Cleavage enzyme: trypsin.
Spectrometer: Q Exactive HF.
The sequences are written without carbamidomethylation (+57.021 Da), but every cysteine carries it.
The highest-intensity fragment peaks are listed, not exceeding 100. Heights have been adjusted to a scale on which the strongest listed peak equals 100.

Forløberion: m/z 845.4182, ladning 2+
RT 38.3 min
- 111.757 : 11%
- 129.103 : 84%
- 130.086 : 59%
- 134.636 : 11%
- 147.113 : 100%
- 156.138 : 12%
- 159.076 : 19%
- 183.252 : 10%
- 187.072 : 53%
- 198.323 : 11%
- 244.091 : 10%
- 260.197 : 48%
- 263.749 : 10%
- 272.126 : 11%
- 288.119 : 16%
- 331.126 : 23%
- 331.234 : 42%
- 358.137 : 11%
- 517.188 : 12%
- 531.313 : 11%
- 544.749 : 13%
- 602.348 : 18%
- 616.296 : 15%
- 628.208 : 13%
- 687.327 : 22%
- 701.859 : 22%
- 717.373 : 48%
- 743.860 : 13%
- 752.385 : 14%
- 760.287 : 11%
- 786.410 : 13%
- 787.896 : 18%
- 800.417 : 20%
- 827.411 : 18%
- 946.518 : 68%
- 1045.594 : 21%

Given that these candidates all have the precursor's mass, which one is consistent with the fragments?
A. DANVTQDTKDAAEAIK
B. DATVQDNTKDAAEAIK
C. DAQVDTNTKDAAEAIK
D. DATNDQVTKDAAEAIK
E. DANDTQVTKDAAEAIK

Answer: D
Count the b and y ions that match: 11 for A, 13 for B, 11 for C, 15 for D and 13 for E.

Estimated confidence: 99%
Peaks accounted for: 147.113 is y1, 260.197 is y2, 331.234 is y3, 531.313 is y5, 602.348 is y6, 717.373 is y7, 946.518 is y9, 1045.594 is y10, 701.859 is y13^2+, 752.385 is y14^2+, 787.896 is y15^2+, 187.072 is b2, 288.119 is b3, 517.188 is b5, 544.749 is b10^2+, 129.103 is y1-H2O, 130.086 is y1-NH3, 743.860 is y14-NH3^2+, 159.076 is a2, 244.091 is internal DQ, 331.126 is internal TND, 358.137 is internal NDQ